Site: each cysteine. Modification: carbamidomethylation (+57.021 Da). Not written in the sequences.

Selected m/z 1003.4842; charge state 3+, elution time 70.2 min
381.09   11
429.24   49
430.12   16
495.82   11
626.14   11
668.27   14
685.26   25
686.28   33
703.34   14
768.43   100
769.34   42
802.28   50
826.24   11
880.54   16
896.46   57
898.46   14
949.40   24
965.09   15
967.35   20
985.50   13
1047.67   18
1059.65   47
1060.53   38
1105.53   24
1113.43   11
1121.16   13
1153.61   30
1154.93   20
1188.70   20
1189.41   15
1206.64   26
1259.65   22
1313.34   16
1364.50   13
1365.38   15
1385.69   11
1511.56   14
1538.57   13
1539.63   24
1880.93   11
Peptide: VSVMANTPSGPVEAFDFAEYQPELFEK(+6) (prob. 90%)
Monoisotopic mass: 3007.4257 Da
Cleavages seen: 9 of 26
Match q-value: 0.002
Protein's organism: Mus musculus
Order not shown by the fragments: V1-T7, P8-D16, P22-L24, E26-K27
Identified fragments:
429.24,y3
768.43,y6
896.46,y7
1059.65,y8
1188.70,y9
1259.65,y10
1153.61,y20 2+
703.34,b7
802.28,b16 2+
1121.16,b21 2+
1364.50,b25 2+
685.26,b7-H2O
686.28,b7-NH3
430.12,y3 isotope
769.34,y6 isotope
1060.53,y8 isotope

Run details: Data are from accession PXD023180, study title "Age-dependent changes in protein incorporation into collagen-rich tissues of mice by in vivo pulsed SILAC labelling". The sample material stems from Mus musculus. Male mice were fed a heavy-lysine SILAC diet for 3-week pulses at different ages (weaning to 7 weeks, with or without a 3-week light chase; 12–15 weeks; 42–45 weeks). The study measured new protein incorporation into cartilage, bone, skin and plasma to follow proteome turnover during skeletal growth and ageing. Conditions of this sample: treatment: pulsed SILAC heavy lysine diet. The enzyme used for digestion was trypsin. Method used for fragmentation: CID. Expect fragment mass errors of up to 0.5 m/z.